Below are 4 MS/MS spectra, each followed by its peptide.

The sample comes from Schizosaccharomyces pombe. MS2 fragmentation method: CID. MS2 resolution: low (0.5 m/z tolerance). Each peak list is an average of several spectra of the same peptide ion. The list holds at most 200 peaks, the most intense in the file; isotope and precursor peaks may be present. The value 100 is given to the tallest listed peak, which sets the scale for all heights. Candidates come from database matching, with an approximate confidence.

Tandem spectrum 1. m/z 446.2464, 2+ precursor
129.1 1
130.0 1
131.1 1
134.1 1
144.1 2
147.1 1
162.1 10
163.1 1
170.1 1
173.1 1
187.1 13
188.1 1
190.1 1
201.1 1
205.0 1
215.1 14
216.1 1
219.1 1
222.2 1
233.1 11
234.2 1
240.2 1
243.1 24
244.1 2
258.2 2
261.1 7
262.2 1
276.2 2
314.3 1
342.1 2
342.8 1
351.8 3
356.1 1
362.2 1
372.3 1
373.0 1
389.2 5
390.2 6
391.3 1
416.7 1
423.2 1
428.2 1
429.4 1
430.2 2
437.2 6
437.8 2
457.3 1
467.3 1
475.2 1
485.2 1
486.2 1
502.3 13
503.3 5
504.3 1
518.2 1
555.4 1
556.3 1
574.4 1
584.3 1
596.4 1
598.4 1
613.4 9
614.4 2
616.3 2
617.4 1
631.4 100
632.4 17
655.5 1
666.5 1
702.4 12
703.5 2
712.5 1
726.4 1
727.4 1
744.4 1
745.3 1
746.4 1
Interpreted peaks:
- 276.2: y2 +EK
- 389.2: y3 +L
- 502.3: y4 +L
- 631.4: y5 +E
- 261.1: b2 +M(ox)L
- 390.2: b3 +E
- 503.3: b4 +L
- 616.3: b5 +L
- 613.4: y5-H2O
- 243.1: b2-H2O
- 233.1: a2
- 437.2: p-H2O²⁺
- 391.3: b3 iso1
- 504.3: b4 iso1
- 614.4: y5-H2O iso1
- 617.4: b5 iso1
- 632.4: y5 iso1
Best match: M(ox)LELLEK
Certainty: 99%
Alternatives: none in contention
Elemental formula: C39H70N8O13S | Bonds covered: 4 of 6 | Order not shown by the fragments: M1-L2, E6-K7

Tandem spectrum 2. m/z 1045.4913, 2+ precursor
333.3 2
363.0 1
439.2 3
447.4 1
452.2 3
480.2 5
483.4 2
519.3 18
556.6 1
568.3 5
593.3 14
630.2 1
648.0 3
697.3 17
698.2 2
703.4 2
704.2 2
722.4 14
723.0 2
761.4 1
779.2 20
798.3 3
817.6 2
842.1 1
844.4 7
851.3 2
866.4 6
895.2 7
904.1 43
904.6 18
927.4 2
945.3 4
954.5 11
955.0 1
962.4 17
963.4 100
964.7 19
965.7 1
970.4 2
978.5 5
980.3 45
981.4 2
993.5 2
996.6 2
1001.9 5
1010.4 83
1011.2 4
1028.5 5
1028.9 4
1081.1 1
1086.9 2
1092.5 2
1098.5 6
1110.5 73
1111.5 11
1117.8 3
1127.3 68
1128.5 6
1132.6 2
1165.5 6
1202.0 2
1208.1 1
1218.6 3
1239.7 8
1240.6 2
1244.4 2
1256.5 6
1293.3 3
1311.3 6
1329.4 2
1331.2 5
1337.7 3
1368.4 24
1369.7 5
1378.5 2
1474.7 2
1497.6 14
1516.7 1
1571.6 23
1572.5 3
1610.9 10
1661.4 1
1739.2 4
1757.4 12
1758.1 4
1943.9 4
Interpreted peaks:
- 519.3: y4
- 779.2: y6 +PY
- 866.4: y7 +S
- 963.4: y8 +P
- 1110.5: y9 +F
- 1239.7: y10 +E
- 1368.4: y11 +E
- 1497.6: y12 +E
- 1610.9: y13 +L
- 904.1: y15²⁺ +PV
- 954.5: y16²⁺ +T
- 480.2: b5
- 593.3: b6 +L
- 722.4: b7 +E
- 851.3: b8 +E
- 980.3: b9 +E
- 1127.3: b10 +F
- 1571.6: b14
- 1943.9: b17 +WGE
- 962.4: b9-H2O
- 452.2: a5
- 981.4: b9 iso1
- 1111.5: y9 iso1
- 1128.5: b10 iso1
- 1240.6: y10 iso1
- 1572.5: b14 iso1
Best match: Q(pyro)ATPVLEEEFPSPYWGEK
Certainty: 99%
Alternatives: none in contention
Elemental formula: C98H136N20O31 | Bonds covered: 12 of 17 | Order not shown by the fragments: Q1-A2, P4-V5, P13-Y14, W15-E17

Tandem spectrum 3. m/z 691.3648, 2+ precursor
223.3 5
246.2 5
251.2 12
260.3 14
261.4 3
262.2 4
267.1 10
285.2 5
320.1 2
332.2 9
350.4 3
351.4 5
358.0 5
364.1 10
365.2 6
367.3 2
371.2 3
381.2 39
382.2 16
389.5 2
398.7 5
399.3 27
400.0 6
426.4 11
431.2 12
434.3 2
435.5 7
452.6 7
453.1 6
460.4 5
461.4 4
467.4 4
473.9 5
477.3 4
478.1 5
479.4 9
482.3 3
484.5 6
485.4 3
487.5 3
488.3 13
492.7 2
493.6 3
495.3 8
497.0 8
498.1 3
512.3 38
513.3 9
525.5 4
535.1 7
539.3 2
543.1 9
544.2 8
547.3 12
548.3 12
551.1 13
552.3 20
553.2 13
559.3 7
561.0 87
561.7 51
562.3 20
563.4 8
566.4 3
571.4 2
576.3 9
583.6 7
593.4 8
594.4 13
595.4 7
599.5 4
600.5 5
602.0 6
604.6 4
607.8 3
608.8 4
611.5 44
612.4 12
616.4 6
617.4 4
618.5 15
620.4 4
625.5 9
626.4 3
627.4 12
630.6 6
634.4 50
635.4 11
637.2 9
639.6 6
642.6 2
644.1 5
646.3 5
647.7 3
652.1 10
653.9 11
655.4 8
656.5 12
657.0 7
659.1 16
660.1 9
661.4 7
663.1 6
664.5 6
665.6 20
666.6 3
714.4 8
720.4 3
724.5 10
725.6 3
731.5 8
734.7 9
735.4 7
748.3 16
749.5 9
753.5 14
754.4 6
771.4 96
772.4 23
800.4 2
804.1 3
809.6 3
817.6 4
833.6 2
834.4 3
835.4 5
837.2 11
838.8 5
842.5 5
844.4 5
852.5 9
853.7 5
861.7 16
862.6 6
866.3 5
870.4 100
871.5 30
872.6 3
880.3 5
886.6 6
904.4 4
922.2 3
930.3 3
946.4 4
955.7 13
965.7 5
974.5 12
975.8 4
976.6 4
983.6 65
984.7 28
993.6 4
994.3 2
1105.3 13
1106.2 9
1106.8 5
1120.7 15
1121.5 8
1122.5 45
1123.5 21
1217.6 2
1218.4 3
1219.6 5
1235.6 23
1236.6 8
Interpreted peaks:
- 260.3: y2 +IK
- 460.4: y4 +AE
- 547.3: y5 +S
- 634.4: y6 +S
- 771.4: y7 +H
- 870.4: y8 +V
- 983.6: y9 +L
- 1120.7: y10 +H
- 561.0: y10²⁺
- 262.2: b2 +NF
- 399.3: b3 +H
- 512.3: b4 +L
- 611.5: b5 +V
- 748.3: b6 +H
- 835.4: b7 +S
- 993.6: b9 +SA
- 1122.5: b10 +E
- 561.7: b10²⁺
- 1235.6: b11 +I
- 616.4: y6-H2O
- 852.5: y8-H2O
- 381.2: b3-H2O
- 495.3: b4-NH3
- 593.4: b5-H2O
- 594.4: b5-NH3
- 1217.6: b11-H2O
- 513.3: b4 iso1
- 612.4: b5 iso1
- 635.4: y6 iso1
- 772.4: y7 iso1
- 871.5: y8 iso1
- 984.7: y9 iso1
- 1121.5: y10 iso1
- 1123.5: b10 iso1
- 1236.6: b11 iso1
Best match: NFHLVHSSAEIK
Certainty: 99%
Alternatives: none in contention
Elemental formula: C62H96N18O18 | Bonds covered: 10 of 11 | Order not shown by the fragments: N1-F2

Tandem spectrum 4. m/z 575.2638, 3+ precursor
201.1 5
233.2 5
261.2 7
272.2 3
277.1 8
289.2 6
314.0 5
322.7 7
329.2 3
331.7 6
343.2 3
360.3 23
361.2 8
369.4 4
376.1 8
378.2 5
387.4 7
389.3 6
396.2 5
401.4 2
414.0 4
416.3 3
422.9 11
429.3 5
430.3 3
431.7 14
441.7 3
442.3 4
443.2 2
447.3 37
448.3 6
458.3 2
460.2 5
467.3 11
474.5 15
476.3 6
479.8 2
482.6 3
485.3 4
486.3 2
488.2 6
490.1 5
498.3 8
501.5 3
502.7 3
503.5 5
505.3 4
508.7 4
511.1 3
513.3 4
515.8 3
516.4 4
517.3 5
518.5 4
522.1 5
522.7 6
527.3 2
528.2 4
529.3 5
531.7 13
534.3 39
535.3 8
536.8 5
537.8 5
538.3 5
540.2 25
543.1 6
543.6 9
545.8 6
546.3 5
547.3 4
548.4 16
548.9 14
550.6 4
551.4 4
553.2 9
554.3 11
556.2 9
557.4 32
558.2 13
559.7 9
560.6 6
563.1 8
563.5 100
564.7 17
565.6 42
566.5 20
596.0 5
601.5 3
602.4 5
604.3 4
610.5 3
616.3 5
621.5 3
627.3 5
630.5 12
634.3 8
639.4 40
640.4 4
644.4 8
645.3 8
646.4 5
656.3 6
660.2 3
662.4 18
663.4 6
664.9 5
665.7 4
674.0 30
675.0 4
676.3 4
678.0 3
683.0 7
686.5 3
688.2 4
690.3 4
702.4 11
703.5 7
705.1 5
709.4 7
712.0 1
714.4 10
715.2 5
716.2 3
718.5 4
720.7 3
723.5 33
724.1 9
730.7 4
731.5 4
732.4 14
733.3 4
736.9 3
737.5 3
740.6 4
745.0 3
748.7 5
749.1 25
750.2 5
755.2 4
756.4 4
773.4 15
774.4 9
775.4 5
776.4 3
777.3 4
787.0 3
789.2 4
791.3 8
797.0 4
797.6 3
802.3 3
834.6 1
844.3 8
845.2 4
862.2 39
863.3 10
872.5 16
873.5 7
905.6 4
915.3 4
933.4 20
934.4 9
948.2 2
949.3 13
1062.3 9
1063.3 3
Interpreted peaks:
- 289.2: y2 +NR
- 360.3: y3 +A
- 447.3: y4 +S
- 534.3: y5 +S
- 662.4: y6 +Q
- 791.3: y7 +E
- 732.4: y13²⁺
- 261.2: b2 +LF
- 376.1: b3 +D
- 505.3: b4 +E
- 634.3: b5 +E
- 933.4: b8 +DIA
- 467.3: b8²⁺
- 1062.3: b9 +E
- 531.7: b9²⁺
- 639.4: b11²⁺ +QS
- 644.4: y6-H2O
- 723.5: y13-H2O²⁺
- 630.5: b11-H2O²⁺
- 674.0: b12-H2O²⁺
- 422.9: b7-H2O²⁺ or y8-H2O²⁺
- 431.7: y8²⁺ or b7²⁺
- 862.2: b7 or y8
- 361.2: y3 iso1
- 448.3: y4 iso1
- 535.3: y5 iso1
- 663.4: y6 iso1
- 934.4: b8 iso1
- 1063.3: b9 iso1
Best match: LFDEEDIAEQSSANR
Certainty: 99%
Alternatives: none in contention
Elemental formula: C71H110N20O30 | Bonds covered: 10 of 14 | Order not shown by the fragments: L1-F2, D6-A8, N14-R15